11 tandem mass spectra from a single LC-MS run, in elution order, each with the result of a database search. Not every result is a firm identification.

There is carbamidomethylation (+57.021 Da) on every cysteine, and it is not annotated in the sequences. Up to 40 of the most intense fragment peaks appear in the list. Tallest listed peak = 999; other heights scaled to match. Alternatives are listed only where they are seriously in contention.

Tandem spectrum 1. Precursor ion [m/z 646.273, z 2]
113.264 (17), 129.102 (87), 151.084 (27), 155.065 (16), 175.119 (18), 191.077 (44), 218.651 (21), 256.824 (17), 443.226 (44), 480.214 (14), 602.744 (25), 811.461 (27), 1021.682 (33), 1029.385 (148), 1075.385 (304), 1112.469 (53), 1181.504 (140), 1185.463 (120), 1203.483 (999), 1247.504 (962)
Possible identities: no confident match

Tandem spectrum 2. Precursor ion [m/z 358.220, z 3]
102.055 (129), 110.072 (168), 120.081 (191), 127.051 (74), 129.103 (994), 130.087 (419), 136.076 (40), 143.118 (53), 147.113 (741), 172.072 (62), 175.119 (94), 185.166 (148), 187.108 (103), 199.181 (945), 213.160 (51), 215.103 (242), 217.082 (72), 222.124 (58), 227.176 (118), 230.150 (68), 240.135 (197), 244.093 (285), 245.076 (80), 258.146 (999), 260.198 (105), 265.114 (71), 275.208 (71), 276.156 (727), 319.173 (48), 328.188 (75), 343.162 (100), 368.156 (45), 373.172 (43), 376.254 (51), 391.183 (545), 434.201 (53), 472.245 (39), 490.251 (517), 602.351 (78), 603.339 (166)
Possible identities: unassigned

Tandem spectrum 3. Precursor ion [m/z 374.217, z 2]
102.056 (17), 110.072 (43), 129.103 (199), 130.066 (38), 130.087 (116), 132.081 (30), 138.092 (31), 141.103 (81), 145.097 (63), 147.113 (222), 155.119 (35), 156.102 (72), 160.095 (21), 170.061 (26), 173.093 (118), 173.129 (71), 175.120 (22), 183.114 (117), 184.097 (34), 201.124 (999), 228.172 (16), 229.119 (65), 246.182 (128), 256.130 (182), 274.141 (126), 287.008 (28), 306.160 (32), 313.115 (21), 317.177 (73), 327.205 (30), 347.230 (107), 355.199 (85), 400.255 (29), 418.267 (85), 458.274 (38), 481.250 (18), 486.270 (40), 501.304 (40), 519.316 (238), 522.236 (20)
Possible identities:
1. DLTATVK, 90%
Calculated monoisotopic mass: 746.4174 Da
Peak labels: y1-H2O = 129.103, y1-NH3 = 130.087, internal-TA-CO = 145.097, y1 = 147.113, internal-TA = 173.093, a2 = 201.124, y2-H2O = 228.172, b2 = 229.119, y2 = 246.182, internal-TAT-H2O = 256.130, internal-TAT = 274.141, y3 = 347.230, y4-H2O = 400.255, y4 = 418.267, y5-H2O = 501.304, y5 = 519.316

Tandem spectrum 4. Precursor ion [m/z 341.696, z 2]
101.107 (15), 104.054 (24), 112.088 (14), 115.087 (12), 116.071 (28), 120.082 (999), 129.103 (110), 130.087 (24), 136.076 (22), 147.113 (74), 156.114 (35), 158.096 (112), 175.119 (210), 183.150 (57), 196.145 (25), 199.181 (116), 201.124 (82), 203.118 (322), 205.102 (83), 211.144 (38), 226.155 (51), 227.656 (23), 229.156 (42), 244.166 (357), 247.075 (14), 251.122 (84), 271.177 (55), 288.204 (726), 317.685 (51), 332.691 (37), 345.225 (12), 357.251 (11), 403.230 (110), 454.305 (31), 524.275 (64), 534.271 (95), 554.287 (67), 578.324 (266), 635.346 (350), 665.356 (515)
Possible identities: unassigned

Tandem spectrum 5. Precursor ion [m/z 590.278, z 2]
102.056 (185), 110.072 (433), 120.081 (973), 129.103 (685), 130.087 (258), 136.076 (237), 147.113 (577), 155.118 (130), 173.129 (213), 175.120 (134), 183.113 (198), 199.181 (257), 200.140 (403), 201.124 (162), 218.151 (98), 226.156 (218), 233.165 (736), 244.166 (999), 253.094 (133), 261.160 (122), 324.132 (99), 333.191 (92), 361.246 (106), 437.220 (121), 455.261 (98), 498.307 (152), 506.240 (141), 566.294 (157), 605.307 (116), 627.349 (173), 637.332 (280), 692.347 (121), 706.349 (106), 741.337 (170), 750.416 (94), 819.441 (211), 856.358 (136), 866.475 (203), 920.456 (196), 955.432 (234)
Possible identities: not identified

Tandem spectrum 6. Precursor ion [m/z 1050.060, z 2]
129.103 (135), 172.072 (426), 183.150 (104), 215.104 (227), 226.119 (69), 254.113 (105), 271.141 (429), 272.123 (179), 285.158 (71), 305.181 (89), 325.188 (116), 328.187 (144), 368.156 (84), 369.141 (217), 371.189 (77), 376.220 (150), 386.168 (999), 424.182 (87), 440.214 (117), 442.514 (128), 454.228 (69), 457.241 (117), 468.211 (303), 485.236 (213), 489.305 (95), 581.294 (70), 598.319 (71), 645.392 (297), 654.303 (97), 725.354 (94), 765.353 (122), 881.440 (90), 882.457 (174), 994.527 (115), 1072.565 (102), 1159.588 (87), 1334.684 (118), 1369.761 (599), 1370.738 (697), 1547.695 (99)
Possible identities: no peptide assigned
A peptide near this m/z would explain some peaks: NGVDVIMPISGGANQGVIASAK (2+, m/z 1049.56): b2 = 172.072, b3 = 271.141, y3 = 305.181, y4 = 376.220, b4 = 386.168, b5 = 485.236, y5 = 489.305, b6 = 598.319, y7 = 645.392

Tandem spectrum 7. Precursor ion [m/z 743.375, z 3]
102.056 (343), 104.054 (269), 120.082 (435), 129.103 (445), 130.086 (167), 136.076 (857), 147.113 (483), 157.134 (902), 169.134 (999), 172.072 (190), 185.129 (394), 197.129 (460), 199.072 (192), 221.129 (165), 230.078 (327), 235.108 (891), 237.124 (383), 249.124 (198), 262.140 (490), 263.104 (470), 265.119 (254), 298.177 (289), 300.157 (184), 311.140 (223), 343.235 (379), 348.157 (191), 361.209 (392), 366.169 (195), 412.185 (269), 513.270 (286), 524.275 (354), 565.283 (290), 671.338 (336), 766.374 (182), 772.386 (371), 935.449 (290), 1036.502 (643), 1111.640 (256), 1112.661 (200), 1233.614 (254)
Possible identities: unidentified
A peptide near this m/z would explain some peaks: AIDNVGNVSEPVTYTFYVDK (3+, m/z 744.37): y1 = 147.113, b2 = 185.129, y2 = 262.140, b3 = 300.157, y3 = 361.209, b5 = 513.270, y4 = 524.275, y5 = 671.338, y6 = 772.386, y7 = 935.449, y8 = 1036.502

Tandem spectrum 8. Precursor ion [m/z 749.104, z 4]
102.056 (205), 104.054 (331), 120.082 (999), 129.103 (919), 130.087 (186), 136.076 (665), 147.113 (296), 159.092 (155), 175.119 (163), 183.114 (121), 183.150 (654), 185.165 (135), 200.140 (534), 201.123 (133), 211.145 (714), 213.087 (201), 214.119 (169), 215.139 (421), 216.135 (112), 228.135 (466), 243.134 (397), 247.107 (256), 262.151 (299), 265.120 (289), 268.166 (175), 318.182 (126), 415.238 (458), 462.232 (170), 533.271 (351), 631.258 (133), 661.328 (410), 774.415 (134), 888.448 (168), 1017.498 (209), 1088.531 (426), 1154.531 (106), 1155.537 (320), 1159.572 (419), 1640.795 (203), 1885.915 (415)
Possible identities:
1. MSNDGDEFIVVFSSDRLGVGDEDFSKK, 60%
2. something unlisted, 40%
Peak labels: immonium E = 102.056, immonium M = 104.054, immonium F = 120.082, y1-H2O = 129.103, y1-NH3 = 130.087, y1 = 147.113, y17 = 1885.915
Likely also present: LEYTVIGVNVAAENLQAAESR (3+, m/z 749.73): y1 = 175.119, b2 = 243.134, y2 = 262.151, y4 = 462.232, y5 = 533.271, y6 = 661.328, y7 = 774.415, y8 = 888.448, y9 = 1017.498, y10 = 1088.531, y11 = 1159.572

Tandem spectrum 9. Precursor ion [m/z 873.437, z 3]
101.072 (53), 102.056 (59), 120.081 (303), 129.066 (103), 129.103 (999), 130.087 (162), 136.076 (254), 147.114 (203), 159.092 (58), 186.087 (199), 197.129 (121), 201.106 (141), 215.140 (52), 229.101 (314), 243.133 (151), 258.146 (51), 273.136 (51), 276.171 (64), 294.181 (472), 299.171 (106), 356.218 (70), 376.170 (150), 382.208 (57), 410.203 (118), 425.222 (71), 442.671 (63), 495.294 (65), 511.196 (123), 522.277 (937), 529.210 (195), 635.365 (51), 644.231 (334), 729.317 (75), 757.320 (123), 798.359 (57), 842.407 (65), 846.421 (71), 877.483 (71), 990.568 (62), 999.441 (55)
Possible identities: no reliable match

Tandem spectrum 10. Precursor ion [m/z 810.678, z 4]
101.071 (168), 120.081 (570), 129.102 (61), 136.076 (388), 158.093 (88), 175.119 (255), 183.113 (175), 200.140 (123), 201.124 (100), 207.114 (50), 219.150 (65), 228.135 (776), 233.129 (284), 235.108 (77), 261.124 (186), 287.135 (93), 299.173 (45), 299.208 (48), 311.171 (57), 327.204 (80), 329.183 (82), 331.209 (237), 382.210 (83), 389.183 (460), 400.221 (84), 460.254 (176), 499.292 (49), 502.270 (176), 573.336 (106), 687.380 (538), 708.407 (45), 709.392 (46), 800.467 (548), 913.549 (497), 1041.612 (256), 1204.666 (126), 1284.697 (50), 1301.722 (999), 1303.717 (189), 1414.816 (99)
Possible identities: no reliable match
A peptide near this m/z would explain some peaks: GAVVTANIYNTADNSSFVLPYQLLNIEGVR (4+, m/z 810.43): y1 = 175.119, b3 = 228.135, b4 = 327.204, y3 = 331.209, y4 = 460.254, y5 = 573.336, y6 = 687.380, y7 = 800.467, y8 = 913.549, y9 = 1041.612, y10 = 1204.666, y11 = 1301.722

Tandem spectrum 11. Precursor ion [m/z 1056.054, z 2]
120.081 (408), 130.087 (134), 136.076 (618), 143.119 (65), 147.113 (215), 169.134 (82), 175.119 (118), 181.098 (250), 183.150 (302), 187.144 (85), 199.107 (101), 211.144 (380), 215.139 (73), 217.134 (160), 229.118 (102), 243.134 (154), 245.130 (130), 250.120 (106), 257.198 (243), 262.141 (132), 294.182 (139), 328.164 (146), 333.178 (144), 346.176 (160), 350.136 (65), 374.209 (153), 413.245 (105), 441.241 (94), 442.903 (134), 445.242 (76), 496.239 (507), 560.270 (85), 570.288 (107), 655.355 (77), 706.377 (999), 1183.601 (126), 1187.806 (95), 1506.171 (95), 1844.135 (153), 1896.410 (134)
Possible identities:
1. FPTLEELVEALYPLYADK, 90%
Calculated monoisotopic mass: 2110.0874 Da
Peak labels: immonium F = 120.081, y1-NH3 = 130.087, immonium Y = 136.076, y1 = 147.113, internal-PT-H2O = 181.098, internal-PL-CO = 183.150, internal-TL-CO = 187.144, internal-PT = 199.107, internal-PL = 211.144, internal-TL = 215.139, a2 = 217.134, internal-VE = 229.118, internal-LE = 243.134, b2 = 245.130, y2 = 262.141, b3-H2O = 328.164, y3 = 333.178, b3 = 346.176, internal-YAD = 350.136, internal-LYP = 374.209, y4 = 496.239, internal-PLYAD = 560.270, b5-H2O = 570.288, y6 = 706.377

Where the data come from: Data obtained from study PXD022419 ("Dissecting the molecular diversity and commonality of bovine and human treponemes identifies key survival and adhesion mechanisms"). Sample details: material: cell pellet. Cleaved with trypsin. Recorded on Q Exactive.